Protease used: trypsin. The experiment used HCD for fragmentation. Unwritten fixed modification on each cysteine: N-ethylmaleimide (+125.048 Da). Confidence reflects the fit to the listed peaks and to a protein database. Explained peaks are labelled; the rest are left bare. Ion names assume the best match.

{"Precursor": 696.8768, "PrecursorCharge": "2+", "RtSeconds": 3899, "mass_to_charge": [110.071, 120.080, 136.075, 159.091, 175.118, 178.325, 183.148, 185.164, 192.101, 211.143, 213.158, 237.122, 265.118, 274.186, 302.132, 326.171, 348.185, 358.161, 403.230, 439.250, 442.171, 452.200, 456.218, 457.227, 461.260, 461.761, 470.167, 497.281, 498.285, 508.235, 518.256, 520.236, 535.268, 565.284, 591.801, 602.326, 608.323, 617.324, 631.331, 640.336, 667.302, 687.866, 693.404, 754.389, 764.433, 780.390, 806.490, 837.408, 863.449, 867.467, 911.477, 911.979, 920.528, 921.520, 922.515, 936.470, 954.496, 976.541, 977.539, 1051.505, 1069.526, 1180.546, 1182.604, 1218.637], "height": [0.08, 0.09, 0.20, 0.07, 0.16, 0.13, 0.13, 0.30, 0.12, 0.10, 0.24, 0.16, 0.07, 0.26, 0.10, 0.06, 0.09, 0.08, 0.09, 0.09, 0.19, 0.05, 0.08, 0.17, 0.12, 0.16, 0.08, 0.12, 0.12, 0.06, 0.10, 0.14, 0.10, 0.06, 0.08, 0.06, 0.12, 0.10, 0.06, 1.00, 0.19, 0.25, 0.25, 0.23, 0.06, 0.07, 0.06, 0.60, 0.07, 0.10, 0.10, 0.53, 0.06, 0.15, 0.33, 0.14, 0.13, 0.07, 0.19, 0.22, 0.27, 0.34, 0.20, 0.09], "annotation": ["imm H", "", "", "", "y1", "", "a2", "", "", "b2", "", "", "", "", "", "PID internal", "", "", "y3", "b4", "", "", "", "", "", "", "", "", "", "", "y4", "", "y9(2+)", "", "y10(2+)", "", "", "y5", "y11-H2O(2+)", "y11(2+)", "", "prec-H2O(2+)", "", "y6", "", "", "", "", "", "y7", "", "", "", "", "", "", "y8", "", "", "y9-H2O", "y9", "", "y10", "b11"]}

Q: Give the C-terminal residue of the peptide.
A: It is arginine (R).

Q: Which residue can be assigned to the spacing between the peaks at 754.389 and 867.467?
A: A difference of 113.078 is observed; it matches leucine or isoleucine (L/I), residue mass 113.084.

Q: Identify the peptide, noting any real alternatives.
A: {"LPIDSLHVDLDR": "near certain, 99%"}

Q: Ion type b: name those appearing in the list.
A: b2, b4 and b11.